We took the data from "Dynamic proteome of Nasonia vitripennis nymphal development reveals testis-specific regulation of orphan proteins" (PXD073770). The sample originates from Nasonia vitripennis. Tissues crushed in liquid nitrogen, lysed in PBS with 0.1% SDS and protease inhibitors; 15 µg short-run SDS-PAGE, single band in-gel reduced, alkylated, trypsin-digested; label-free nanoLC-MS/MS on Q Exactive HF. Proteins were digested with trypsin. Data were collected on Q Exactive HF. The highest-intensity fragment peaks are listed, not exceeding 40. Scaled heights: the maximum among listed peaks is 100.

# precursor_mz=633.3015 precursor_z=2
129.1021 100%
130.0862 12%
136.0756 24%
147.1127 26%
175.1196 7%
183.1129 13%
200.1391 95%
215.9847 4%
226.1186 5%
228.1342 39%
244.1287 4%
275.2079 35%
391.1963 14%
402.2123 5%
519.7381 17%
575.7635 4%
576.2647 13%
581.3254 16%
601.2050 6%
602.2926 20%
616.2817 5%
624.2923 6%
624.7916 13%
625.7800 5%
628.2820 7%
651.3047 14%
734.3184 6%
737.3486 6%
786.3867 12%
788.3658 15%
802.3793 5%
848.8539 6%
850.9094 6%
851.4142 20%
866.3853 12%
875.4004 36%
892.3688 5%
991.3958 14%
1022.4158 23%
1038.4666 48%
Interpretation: NLYSHTC(+57.02)DKK (0.99)
Mods: carbamidomethylation on C7
Formula: C53H84N16O18S
Calculated mass: 1264.5870 Da
Mass error: +1.1 ppm
Protein: Uncharacterized protein (A0A7M7IUA6)
Location: 66-75
Protein's organism: Nasonia vitripennis
Fragment annotation:
y1 +K 147.1127
y2 +K 275.2079
y5 +TC(+57.02)D 651.3047
y6 +H 788.3658
y7 +S 875.4004
y8 +Y 1038.4666
y8++ 519.7381
b2 +NL 228.1342
b3 +Y 391.1963
b8 991.3958
y1-H2O 129.1021
y1-NH3 130.0862
a2 200.1391
p-H2O++ 624.2923
p-NH3++ 624.7916
internal-DK 244.1287
immonium Y 136.0756